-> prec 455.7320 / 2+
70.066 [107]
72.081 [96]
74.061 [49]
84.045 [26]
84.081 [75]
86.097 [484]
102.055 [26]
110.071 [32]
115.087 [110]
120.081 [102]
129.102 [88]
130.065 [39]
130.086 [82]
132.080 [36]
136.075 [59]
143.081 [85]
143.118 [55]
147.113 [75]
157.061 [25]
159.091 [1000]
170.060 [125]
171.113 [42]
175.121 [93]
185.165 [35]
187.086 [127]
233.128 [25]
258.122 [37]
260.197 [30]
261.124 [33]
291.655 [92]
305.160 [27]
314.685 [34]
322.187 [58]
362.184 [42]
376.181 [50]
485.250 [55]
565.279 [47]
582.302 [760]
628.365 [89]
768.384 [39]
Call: AAWPYFR
Estimated probability: 99%
Also possible: none found
Modifications: none
Elemental formula: C46H59N11O9
Calculated monoisotopic mass: 909.4497 Da
Precursor mass error: -0.3 ppm
Explained intensity: 62%
Bond coverage: 5 of 6
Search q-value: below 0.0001
Protein match: Peroxisomal multifunctional enzyme type 2 (100123018, A0A7M7G8S9)
Protein positions: 134-140
Organism: Nasonia vitripennis
Assigned peaks: y1 175.121; y2 322.187; y3 485.250; y4 582.302; y4++ 291.655; y5 768.384; b2 143.081; y2-NH3 305.160; y4-NH3 565.279; y5-NH3++ 376.181; a2 115.087; PY-CO internal 233.128; AW internal 258.122; PY internal 261.124; imm. P 70.066; imm. F 120.081; imm. Y 136.075; imm. W 159.091

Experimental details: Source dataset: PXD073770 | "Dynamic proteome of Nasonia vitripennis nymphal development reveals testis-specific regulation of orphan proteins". The analysed material came from Nasonia vitripennis. Digestion protease: trypsin. Spectra were acquired on Q Exactive HF.